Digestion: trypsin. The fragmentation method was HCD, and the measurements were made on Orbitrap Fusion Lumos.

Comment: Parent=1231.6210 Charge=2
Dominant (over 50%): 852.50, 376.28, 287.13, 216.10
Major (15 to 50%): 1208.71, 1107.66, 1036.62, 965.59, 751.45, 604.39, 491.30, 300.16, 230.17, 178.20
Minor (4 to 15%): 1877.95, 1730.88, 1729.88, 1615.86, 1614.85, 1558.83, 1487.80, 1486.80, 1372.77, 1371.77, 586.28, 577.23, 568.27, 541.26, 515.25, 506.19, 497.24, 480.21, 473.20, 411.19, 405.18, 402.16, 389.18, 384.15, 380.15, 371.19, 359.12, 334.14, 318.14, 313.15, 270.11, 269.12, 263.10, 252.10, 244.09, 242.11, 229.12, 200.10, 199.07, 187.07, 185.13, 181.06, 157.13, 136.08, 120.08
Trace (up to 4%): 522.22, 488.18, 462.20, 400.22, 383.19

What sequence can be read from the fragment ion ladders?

At charge 2+, a precursor m/z of 1231.6210 gives a neutral mass of 2461.227 Da.

y-ion series, C-terminus onward, starting at 19.018 (water plus a proton):
y1 376.28: +357.26 = K(+229.16)
y2 491.30: +115.02 = D
y3 604.39: +113.09 = L/I
y4 751.45: +147.06 = F
y5 852.50: +101.05 = T
y6 965.59: +113.09 = L/I
y7 1036.62: +71.03 = A
y8 1107.66: +71.04 = A
y9 1208.71: +101.05 = T
y10 1371.77: +163.06 = Y
y11 1486.80: +115.03 = D
y? 1614.85: +128.05 = a gap consistent with Q, or A + G
y? 1729.88: +115.03 = D
Step from the final y ion to the whole peptide (MH+): 732.35 = an open gap

b series from the N-terminal end, starting value H+ (1.007):
b2 216.10: +215.09 = a gap consistent with N + T, or Q + S
b3 287.13: +71.03 = A
b4 400.22: +113.09 = L/I
b5 515.25: +115.03 = D
b6 586.28: +71.03 = A

Between the cleavages of b 586.28 and y 1729.88, by the precursor mass: 147.08 = F

What the steps support is {215.09}ALDAFD{128.05}DYTAALTFLDK(+229.16); they leave the rest open. Each L may be isoleucine.

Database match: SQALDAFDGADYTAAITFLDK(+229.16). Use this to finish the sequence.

The gap of 215.09 is SQ, calculated 215.091.
The gap of 128.05 is GA, calculated 128.059.
Its calculated mass is 2461.222 Da, and the precursor gives 2461.227.

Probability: 99%
Peaks accounted for: 376.28 y1, 491.30 y2, 604.39 y3, 751.45 y4, 852.50 y5, 965.59 y6, 1036.62 y7, 1107.66 y8, 1208.71 y9, 1371.77 y10, 1486.80 y11, 1614.85 y13, 1729.88 y14, 216.10 b2, 287.13 b3, 400.22 b4, 515.25 b5, 586.28 b6, 199.07 b2-NH3, 269.12 b3-H2O, 270.11 b3-NH3, 383.19 b4-NH3, 497.24 b5-H2O, 568.27 b6-H2O, 157.13 AL-CO internal, 185.13 AL internal, 187.07 DA internal, 200.10 QA internal, 229.12 LD internal, 244.09 DGA internal, 263.10 FD internal, 300.16 ALD internal, 334.14 DAF internal, 359.12 DGAD internal, 371.19 ALDA internal, 380.15 DYT internal, 120.08 immonium F, 136.08 immonium Y, 230.17 intact tag, 1372.77 y10 M+1, 1487.80 y11 M+1, 1615.86 y13 M+1